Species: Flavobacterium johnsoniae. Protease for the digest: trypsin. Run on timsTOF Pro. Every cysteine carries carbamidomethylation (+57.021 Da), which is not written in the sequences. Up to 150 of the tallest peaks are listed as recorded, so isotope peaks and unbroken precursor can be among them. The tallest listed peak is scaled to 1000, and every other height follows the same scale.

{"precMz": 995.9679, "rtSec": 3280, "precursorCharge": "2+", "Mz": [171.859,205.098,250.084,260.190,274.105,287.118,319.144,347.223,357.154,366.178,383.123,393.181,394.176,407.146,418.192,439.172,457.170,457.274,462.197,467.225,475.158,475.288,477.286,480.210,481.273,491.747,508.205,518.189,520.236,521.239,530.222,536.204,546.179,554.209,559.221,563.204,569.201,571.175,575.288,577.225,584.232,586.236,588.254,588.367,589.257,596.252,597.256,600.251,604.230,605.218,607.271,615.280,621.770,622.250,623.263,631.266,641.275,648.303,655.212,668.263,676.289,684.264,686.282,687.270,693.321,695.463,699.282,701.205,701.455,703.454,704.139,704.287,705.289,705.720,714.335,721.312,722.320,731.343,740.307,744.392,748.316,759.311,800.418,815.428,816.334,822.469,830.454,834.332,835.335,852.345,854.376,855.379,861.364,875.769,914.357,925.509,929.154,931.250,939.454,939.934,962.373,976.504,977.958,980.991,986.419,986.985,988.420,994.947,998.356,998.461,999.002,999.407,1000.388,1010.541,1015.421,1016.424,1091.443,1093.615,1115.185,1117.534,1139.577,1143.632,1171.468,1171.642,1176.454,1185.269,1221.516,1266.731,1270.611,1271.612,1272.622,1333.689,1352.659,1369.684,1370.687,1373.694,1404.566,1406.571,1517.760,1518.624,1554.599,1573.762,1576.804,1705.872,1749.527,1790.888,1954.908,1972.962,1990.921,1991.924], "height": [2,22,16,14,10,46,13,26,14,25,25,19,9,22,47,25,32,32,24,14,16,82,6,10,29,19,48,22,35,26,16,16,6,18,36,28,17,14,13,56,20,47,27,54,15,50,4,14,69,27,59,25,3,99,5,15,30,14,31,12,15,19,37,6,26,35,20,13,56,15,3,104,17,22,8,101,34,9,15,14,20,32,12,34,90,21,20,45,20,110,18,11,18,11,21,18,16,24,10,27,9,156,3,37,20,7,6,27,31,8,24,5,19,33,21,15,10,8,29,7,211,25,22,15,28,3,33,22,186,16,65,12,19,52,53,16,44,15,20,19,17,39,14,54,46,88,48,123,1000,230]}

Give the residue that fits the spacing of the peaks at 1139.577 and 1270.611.
The residue matching the gap of 131.034 is methionine (M), residue mass 131.040.

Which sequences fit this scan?
NSTDGFVMYCDLLQSIK
P(correct): 0.99
Alternatives: none close

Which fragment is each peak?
[(347.223, "y3"), (475.288, "y4"), (588.367, "y5"), (701.455, "y6"), (976.504, "y8"), (1139.577, "y9"), (1270.611, "y10"), (1369.684, "y11"), (1573.762, "y13"), (622.250, "b6"), (721.312, "b7"), (852.345, "b8"), (1015.421, "b9"), (457.274, "y4-H2O"), (1352.659, "y11-NH3"), (457.170, "b5-H2O"), (604.230, "b6-H2O"), (605.218, "b6-NH3"), (704.287, "b7-NH3"), (834.332, "b8-H2O"), (693.321, "a7"), (1990.921, "prec"), (394.176, "int VMY"), (554.209, "int VMYC"), (705.289, "b7-NH3 isotope"), (722.320, "b7 isotope"), (835.335, "b8-H2O isotope"), (1016.424, "b9 isotope"), (1271.612, "y10 isotope"), (1370.687, "y11 isotope"), (1991.924, "prec isotope")]